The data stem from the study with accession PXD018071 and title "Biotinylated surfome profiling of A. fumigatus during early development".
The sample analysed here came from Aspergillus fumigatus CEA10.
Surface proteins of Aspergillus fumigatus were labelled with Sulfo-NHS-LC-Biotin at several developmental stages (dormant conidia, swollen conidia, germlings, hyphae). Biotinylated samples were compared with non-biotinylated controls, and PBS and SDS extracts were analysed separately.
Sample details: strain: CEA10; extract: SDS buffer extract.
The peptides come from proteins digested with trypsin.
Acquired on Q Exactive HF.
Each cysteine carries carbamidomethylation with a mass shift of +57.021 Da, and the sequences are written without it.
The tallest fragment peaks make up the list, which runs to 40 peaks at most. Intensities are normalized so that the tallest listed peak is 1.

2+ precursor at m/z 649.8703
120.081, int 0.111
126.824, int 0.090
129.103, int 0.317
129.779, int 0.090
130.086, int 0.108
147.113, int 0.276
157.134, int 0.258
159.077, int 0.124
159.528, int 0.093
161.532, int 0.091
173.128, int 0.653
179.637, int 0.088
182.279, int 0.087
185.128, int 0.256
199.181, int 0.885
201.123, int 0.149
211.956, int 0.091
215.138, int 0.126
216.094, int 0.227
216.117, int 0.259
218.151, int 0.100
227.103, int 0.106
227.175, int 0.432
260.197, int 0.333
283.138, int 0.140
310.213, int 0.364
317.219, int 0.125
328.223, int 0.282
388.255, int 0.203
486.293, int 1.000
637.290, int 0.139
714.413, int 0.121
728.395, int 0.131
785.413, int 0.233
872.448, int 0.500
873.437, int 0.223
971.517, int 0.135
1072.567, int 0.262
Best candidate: ILTVSGPQDAVAK
Match confidence: 99%
Modifications: none | Chemical formula: C57H99N15O19 | Theoretical neutral mass: 1297.7242 Da | Matched intensity: 52% | Bonds covered: 9 of 12 | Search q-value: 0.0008 | Protein: K Homology domain-containing protein (KXV57_005446, A0A9P8NIV2) | Species: Aspergillus fumigatus | Measured neutral mass: 1297.726 Da
Peak labels: 129.10 [y(1)-H2O], 130.09 [y(1)-NH3], 147.11 [y(1)], 199.18 [a(2)], 201.12 [y(2)-NH3], 215.14 [int(LT)], 218.15 [y(2)], 227.18 [b(2)], 283.14 [int(GPQ)], 310.21 [b(3)-H2O], 317.22 [y(3)], 328.22 [b(3)], 388.26 [y(4)], 728.40 [y(7)], 785.41 [y(8)], 872.45 [y(9)], 971.52 [y(10)], 1072.57 [y(11)]